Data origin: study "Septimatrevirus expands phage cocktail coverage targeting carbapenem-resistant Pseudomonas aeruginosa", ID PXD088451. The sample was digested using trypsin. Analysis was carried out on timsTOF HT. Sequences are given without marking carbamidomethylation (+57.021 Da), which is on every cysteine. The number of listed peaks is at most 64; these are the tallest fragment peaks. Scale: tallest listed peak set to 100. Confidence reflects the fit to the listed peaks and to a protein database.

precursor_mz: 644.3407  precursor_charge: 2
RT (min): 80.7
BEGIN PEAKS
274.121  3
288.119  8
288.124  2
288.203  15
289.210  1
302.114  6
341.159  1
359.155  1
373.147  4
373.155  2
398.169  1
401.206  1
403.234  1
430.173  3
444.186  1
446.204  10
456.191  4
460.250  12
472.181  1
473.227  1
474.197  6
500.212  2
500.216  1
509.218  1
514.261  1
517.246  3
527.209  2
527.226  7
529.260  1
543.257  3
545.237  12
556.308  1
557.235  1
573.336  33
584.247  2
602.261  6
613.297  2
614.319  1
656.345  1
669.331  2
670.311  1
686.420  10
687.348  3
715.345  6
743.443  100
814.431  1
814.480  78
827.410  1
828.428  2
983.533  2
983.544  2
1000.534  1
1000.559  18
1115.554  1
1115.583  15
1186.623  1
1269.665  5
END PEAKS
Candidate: TADWAGIIGDIR
Certainty: high
Modifications: none | Formula: C57H90N16O18 | Calculated mass: 1286.6619 Da | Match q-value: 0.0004 | Protein: Capsid and scaffold protein (A0A6M4B771) | Measured neutral mass: 1286.667 Da | Peptide ends: one end was not made by the enzyme | Order taken from the database: I11-R12
Peak annotations: 288.203 = y2; 403.234 = y3; 460.250 = y4; 573.336 = y5; 686.420 = y6; 743.443 = y7; 814.480 = y8; 1000.559 = y9; 1115.583 = y10; 1186.623 = y11; 288.119 = b3; 474.197 = b4; 545.237 = b5; 602.261 = b6; 715.345 = b7; 828.428 = b8; 556.308 = y5-NH3; 983.533 = y9-NH3; 456.191 = b4-H2O; 527.226 = b5-H2O; 584.247 = b6-H2O; 446.204 = a4; 687.348 = a7; 274.121 = int. DW-CO; 302.114 = int. DW; 430.173 = int. DWAG; 444.186 = int. ADWA